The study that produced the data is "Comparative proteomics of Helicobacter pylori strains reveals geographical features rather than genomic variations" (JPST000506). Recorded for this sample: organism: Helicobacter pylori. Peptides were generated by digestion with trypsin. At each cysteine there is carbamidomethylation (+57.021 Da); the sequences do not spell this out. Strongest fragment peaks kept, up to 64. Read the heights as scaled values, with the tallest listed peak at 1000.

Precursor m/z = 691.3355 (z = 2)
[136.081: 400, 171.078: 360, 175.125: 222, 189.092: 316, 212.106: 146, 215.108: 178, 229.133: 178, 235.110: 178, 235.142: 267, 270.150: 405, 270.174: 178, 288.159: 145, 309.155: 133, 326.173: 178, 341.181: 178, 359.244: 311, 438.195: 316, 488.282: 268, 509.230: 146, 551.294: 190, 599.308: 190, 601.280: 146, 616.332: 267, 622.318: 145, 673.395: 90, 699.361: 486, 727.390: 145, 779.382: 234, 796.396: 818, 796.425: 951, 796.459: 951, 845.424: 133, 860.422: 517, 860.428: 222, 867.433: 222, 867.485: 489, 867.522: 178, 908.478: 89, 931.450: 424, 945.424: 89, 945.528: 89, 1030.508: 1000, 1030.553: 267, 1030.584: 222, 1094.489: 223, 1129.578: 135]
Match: TSVYAPM(ox)QEIAR [99%]
Molecular formula: C59H96N16O20S
Calculated mass: 1380.6708 Da
Mass error: -10.3 ppm
Bond coverage: 6 of 11
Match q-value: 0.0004
Protein match: S-adenosylmethionine synthase (metK, P56460)
Position in protein: 60-71
Protein's organism: Helicobacter pylori
Order not fixed by the main ion series: T1-V3, P6-M7, I10-R12
Assignments:
[136.081: 400 unknown, 171.078: 360 b2-18, 175.125: 222 unknown, 189.092: 316 unknown, 212.106: 146 unknown, 215.108: 178 unknown, 229.133: 178 y2-17, 235.110: 178 unknown, 235.142: 267 unknown, 270.150: 405 unknown, 270.174: 178 unknown, 288.159: 145 b3, 309.155: 133 unknown, 326.173: 178 unknown, 341.181: 178 unknown, 359.244: 311 y3, 438.195: 316 unknown, 488.282: 268 y4, 509.230: 146 unknown, 551.294: 190 unknown, 599.308: 190 y5-17, 601.280: 146 unknown, 616.332: 267 y5, 622.318: 145 unknown, 673.395: 90 unknown, 699.361: 486 unknown, 727.390: 145 unknown, 779.382: 234 unknown, 796.396: 818 unknown, 796.425: 951 y7-64, 796.459: 951 unknown, 845.424: 133 unknown, 860.422: 517 unknown, 860.428: 222 y7, 867.433: 222 unknown, 867.485: 489 unknown, 867.522: 178 unknown, 908.478: 89 unknown, 931.450: 424 y8, 945.424: 89 unknown, 945.528: 89 unknown, 1030.508: 1000 unknown, 1030.553: 267 unknown, 1030.584: 222 unknown, 1094.489: 223 unknown, 1129.578: 135 unknown]